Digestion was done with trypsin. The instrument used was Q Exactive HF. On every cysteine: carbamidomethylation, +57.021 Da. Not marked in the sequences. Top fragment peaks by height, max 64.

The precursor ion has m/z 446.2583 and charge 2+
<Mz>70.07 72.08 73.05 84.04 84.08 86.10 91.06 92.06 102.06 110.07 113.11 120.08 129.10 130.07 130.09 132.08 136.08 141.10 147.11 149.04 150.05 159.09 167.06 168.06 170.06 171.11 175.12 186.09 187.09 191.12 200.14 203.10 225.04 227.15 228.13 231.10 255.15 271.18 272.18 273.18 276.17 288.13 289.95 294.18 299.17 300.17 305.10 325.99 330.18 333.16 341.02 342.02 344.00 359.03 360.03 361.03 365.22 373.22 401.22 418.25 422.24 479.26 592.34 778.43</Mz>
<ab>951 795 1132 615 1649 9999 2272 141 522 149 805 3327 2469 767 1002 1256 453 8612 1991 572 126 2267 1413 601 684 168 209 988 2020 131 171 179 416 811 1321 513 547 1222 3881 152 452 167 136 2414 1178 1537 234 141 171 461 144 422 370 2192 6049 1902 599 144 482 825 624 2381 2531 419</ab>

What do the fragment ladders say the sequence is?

Precursor record: m/z 446.2583 | charge 2+ | neutral mass 890.502 Da.

Start at 19.018 (water plus a proton) and follow the y series from the C-terminus:
y1 147.11: +128.09 = K
y2 294.18: +147.07 = F
y3 365.22: +71.04 = A
y4 422.24: +57.02 = G
y5 479.26: +57.02 = G
y6 592.34: +113.08 = L/I
y7 778.43: +186.09 = W
How far from the last y ion to MH+? 113.08 = L/I

The peptide matched here is LWLGGAFK; its mass is calculated as 890.501 Da. The mass differences alone cannot distinguish L from I.

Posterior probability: 99%
Labelled peaks: 84.08 (immonium K-NH3), 86.10 (immonium L/I), 120.08 (immonium F), 129.10 (y1-H2O), 130.09 (y1-NH3), 147.11 (y1), 159.09 (immonium W), 186.09 (GGA internal), 228.13 (LGG internal), 272.18 (a2), 276.17 (y2-H2O), 294.18 (y2), 299.17 (LGGA internal), 300.17 (b2), 333.16 (GGAF internal), 365.22 (y3), 422.24 (y4), 479.26 (y5), 592.34 (y6), 778.43 (y7)